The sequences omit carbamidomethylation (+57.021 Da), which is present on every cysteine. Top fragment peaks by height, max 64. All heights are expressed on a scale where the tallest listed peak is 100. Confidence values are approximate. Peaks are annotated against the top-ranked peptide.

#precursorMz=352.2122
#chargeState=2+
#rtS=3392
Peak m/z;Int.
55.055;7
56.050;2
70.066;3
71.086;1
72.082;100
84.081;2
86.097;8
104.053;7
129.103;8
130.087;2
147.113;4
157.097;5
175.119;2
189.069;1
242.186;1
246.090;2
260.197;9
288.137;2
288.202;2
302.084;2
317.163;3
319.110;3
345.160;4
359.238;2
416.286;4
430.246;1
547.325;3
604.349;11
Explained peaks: 147.113: y1+, 260.197: y2+, 416.286: y4+, 547.325: y5+, 604.349: y6+, 157.097: b2+, 288.137: b3+, 345.160: b4+, 130.087: y1-NH3+, 242.186: y2-H2O+, 129.103: a2+, 317.163: a4+, 189.069: int. GM, 246.090: int. GMG, 72.082: immonium V, 84.081: immonium K-NH3, 86.097: immonium L/I, 104.053: immonium M
Top hit: VGMGVLK, probability 99%
Theoretical neutral mass: 702.4098 Da
Share of listed intensity explained: 87%
Backbone bonds with an ion: 6 of 6
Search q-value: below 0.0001
Source protein: Uncharacterized protein (LtaPh_2706400, A0A640KK59)
Organism: Leishmania tarentolae

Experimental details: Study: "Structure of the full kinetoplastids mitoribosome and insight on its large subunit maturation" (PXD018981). The study covers Leishmania tarentolae and Trypanosoma cruzi cruzi. Digestion was done with trypsin. The spectra were recorded on Q Exactive.